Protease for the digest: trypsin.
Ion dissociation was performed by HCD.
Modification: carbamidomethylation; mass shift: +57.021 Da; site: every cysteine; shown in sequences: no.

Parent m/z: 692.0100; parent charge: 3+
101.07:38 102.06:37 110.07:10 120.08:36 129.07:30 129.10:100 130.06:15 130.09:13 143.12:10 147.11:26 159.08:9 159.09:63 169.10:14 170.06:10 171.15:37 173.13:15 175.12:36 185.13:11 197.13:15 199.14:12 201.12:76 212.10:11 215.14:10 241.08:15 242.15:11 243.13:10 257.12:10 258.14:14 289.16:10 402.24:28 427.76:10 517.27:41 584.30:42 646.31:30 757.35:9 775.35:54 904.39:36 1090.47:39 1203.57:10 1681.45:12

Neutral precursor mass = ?
Neutral mass = 3 × (m/z − 1.00728) = 2073.008 Da.

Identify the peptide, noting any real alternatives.
VVSSLQQEIWEEEDLNR
Confidence: firm, 99%

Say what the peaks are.
101.07 -> Q immonium, 102.06 -> E immonium, 159.09 -> W immonium, 171.15 -> a2, 175.12 -> y1, 199.14 -> b2, 289.16 -> y2, 402.24 -> y3, 517.27 -> y4, 646.31 -> y5, 757.35 -> y6-H2O, 775.35 -> y6, 904.39 -> y7, 1090.47 -> y8, 1203.57 -> y9

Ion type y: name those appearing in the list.
y1, y2, y3, y4, y5, y6, y7, y8 and y9.

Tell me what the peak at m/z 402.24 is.
At m/z 402.24 the ion is y3, which denotes the last 3 residues (LNR), charge 1+.